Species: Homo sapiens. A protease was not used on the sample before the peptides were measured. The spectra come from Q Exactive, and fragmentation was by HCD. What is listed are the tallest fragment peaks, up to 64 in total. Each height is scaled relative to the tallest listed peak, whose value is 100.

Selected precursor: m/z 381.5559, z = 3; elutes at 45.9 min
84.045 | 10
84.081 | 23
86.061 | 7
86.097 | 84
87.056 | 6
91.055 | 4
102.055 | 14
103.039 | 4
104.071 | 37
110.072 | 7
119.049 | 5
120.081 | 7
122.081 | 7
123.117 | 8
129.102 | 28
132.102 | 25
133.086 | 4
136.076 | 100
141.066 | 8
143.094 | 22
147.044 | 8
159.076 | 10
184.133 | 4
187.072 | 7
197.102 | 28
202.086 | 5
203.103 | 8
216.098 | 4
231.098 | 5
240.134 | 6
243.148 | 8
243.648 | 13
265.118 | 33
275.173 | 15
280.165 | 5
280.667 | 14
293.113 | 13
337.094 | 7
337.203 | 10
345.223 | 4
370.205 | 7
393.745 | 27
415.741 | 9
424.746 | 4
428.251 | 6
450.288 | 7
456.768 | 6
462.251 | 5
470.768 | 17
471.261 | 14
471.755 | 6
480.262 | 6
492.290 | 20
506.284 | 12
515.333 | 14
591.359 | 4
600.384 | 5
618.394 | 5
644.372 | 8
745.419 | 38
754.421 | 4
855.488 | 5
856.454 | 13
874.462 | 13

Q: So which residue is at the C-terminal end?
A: L/I, that is, leucine or isoleucine.

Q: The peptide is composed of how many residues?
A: 9 residues in total.

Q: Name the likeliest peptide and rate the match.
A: NELIRQEKL
Reliability: secure

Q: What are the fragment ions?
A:
- imm L/I, 86.097
- y6^2, 393.745
- y1, 132.102
- imm K-17, 84.081
- imm E, 102.055
- b8^2, 506.284
- y5^2, 337.203
- imm E-18, 84.045
- y7^2, 450.288
- a1, 87.056
- b6, 754.421
- a2, 216.098

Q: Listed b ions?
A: b6 and b8.

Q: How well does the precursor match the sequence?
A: The mass error is +0.3 ppm, as the calculated m/z is 381.5558.

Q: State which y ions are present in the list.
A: y1, y5, y6 and y7.

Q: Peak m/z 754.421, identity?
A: m/z: 754.421 | Ion: b6 | Description: the first 6 residues (NELIRQ), charge 1+